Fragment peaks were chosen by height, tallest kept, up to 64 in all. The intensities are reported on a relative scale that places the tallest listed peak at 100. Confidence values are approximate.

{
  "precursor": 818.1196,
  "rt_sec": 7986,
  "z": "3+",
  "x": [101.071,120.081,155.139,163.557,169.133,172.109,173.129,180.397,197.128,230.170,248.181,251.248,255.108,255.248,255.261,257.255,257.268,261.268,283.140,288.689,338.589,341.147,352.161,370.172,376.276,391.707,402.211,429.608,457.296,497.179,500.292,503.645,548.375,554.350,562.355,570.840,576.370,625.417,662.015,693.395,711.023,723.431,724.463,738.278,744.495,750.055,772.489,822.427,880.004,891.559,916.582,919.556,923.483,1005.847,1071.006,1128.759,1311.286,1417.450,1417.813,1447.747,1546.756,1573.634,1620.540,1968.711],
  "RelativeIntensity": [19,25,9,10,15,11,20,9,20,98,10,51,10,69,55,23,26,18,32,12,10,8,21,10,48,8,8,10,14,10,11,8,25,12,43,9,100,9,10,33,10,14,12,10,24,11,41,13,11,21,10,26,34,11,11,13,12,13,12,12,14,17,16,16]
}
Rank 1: FAK[+229.1629]PVFPGQSLQTEMWK[+229.1629] [secure]
Modifications: a TMT 6/10/11-plex tag on K3 and a TMT 6/10/11-plex tag on K17
Precursor error: -0.8 ppm
Backbone bonds with an ion: 7 of 16
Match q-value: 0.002
Protein: Peroxisomal multifunctional enzyme type 2 (A0A3Q2GPE7)
Location: 564-580
Neutral mass: 2451.337 Da
Residues the ladder does not order: F1-K3, P4-V5, P7-Q12, T13-E14
What each peak is:
  376.276 y1
  562.355 y2
  693.395 y3
  923.483 y5
  576.370 b3
  288.689 b3 2+
  772.489 b5
  919.556 b6
  500.292 b7-NH3 2+
  548.375 a3
  744.495 a5
  891.559 a6
  283.140 PGQ internal
  370.172 PGQS internal
  101.071 immonium Q
  120.081 immonium F
  230.170 tag ion

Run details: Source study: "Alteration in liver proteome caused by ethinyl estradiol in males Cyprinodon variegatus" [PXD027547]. The sample comes from Cyprinodon variegatus. Sample conditions: run type: fraction series; material: liver; sex: male; TMT mix: 5 ethinyl estradiol 100 ng/L pools and 5 solvent control (DMSO) pools; time: 7 days exposure. Digestion was done with trypsin. Measurements were performed with LTQ Orbitrap Elite as the instrument.